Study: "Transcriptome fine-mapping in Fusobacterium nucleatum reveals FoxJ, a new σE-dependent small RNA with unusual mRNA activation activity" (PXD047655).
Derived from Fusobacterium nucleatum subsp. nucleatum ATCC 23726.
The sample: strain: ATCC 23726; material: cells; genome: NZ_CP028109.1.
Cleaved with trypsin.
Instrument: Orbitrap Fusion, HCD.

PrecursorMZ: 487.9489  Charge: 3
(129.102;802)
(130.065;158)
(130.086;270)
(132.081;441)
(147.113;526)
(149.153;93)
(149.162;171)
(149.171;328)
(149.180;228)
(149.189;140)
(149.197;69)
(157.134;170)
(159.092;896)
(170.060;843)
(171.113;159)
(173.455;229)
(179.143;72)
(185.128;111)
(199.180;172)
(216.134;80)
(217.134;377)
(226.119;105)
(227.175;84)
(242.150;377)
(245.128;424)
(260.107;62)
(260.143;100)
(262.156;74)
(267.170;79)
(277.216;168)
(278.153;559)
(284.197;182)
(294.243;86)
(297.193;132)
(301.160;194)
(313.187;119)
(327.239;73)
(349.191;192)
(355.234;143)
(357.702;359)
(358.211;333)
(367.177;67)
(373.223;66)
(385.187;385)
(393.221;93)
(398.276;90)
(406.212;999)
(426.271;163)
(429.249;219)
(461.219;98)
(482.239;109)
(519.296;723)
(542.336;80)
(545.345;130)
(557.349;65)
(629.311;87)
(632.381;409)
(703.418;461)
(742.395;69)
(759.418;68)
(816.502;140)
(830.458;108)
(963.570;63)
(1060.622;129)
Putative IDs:
1. WSKPFLALLGAMK: 99%
Formula: C71H112N16O15S; Precursor mass error: +2.4 ppm; Share of listed intensity explained: 68%; Bond coverage: 10 of 12; Protein: Phosphoribosylformylglycinamidine synthase (purL, D5RA32); Protein's organism: Fusobacterium nucleatum; Stretches of unproven order: W1-K3
Interpreted peaks: 147.113 [y(1)], 278.153 [y(2)], 349.191 [y(3)], 406.212 [y(4)], 519.296 [y(5)], 632.381 [y(6)], 703.418 [y(7)], 816.502 [y(8)], 963.570 [y(9)], 1060.622 [y(10)], 759.418 [b(6)], 830.458 [b(7)], 129.102 [y(1)-H2O], 130.086 [y(1)-NH3], 260.143 [y(2)-H2O], 385.187 [b(3)-NH3], 482.239 [b(4)-NH3], 629.311 [b(5)-NH3], 742.395 [b(6)-NH3], 157.134 [internal LA-CO], 171.113 [internal LG], 185.128 [internal LA], 199.180 [internal LL-CO], 216.134 [internal SK], 217.134 [internal PF-CO], 227.175 [internal LL], 242.150 [internal LGA], 245.128 [internal PF], 260.107 [internal GAM], 284.197 [internal LLG], 313.187 [internal SKP], 355.234 [internal ALLG], 358.211 [internal PFL], 373.223 [internal KPF], 429.249 [internal PFLA], 542.336 [internal PFLAL], 159.092 [Imm-W]